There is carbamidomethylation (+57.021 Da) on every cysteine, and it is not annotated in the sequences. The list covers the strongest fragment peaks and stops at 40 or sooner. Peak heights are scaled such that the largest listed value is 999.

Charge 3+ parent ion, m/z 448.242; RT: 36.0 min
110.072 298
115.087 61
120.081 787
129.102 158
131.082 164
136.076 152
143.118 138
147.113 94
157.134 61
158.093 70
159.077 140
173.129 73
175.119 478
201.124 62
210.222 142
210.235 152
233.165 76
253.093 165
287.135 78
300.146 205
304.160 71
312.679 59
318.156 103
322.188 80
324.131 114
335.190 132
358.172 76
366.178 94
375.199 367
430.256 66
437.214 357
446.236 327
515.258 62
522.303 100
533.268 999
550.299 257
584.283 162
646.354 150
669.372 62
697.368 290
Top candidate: LAHDIFISAAER
Conf.: 99%
Competing matches: none
Modified residues: none; Monoisotopic mass: 1341.7041 Da; Matched intensity: 77%; Bonds covered: 9 of 11; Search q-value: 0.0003; Observed mass: 1341.704 Da
Peak assignments:
533.268,y5
120.081,immonium F
175.119,y1
375.199,y3
437.214,b4
446.236,y4
110.072,immonium H
697.368,b6
550.299,b5
253.093,int. HD
131.082,int. SA-CO
646.354,y6
159.077,int. SA
324.131,int. AHD
522.303,a5
366.178,int. HDI
322.188,b3
287.135,y2-NH3
358.172,y3-NH3
173.129,int. IS-CO
304.160,y2
158.093,y1-NH3
201.124,int. IS
515.258,y5-H2O
669.372,a6
157.134,a2

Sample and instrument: The sample is from Macrostomum lignano. Conditions of this sample: strain: DV1; material: tail tissue; extract: deglycosylated. Protease for the digest: trypsin. Fragmentation by HCD; spectra measured on Q Exactive.